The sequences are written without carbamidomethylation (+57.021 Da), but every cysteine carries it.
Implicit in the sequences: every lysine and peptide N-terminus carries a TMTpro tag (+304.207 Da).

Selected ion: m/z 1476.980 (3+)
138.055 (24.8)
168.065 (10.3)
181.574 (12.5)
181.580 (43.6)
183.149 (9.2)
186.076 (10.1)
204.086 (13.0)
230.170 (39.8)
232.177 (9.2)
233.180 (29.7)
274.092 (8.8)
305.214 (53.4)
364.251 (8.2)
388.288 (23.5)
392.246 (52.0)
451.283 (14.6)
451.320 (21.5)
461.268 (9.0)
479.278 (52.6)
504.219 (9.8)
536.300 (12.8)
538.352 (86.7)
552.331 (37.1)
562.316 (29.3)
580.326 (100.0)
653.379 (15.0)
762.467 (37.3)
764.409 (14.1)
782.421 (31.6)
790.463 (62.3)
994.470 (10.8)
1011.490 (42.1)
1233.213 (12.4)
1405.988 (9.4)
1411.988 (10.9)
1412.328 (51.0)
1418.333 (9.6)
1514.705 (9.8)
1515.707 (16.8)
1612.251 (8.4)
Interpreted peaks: nothing assigned
Likeliest peptide: unassigned
Observed mass: 4427.918 Da

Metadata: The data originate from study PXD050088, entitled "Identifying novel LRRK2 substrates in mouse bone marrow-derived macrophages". Sampled organism(s): Mus musculus. The study asks how the Parkinson's disease-linked LRRK2 G2019S variant, and a kinase-dead D1994A mutant, change LRRK2 substrate phosphorylation in mouse bone marrow-derived macrophages after lysosomal damage. Wild-type and mutant macrophages, untreated or treated with LLOMe, were compared by TMTpro 16-plex proteomics and phosphoproteomics with four replicates per condition. Sample conditions: material: bone marrow-derived macrophages. Proteins were subjected to digestion with trypsin. The fragmentation method was HCD, and the measurements were made on Orbitrap Eclipse.